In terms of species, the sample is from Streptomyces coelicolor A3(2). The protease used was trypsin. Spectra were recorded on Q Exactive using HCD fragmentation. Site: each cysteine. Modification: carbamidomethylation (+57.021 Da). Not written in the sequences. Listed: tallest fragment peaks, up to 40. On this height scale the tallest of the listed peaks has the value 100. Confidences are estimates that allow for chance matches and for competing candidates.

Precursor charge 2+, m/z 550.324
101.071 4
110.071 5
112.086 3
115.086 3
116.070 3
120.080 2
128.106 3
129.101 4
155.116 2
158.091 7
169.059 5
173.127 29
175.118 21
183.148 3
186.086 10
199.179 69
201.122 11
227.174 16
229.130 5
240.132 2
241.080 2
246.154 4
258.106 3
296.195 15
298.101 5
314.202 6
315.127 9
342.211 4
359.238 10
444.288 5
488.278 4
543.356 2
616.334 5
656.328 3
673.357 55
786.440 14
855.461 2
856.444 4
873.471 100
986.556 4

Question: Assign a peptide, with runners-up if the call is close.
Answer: {"LISIGQELAR": "99%"}

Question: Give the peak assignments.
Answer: 175.12 y1, 246.15 y2, 359.24 y3, 488.28 y4, 616.33 y5, 673.36 y6, 786.44 y7, 873.47 y8, 986.56 y9, 227.17 b2, 314.20 b3, 158.09 y1-NH3, 229.13 y2-NH3, 342.21 y3-NH3, 656.33 y6-NH3, 855.46 y8-H2O, 856.44 y8-NH3, 296.20 b3-H2O, 199.18 a2, 173.13 int(IS-CO), 186.09 int(GQ), 201.12 int(IS), 258.11 int(QE), 315.13 int(GQE), 101.07 imm Q, 112.09 imm R-NH3

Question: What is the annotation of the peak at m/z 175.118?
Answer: Peak m/z 175.118 -> y1: the last residue (R), charge 1+.

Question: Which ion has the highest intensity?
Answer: Ion y8 is the peak at m/z 873.471: the last 8 residues (SIGQELAR), charge 1+.

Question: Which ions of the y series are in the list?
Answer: y1, y2, y3, y4, y5, y6, y7, y8 and y9.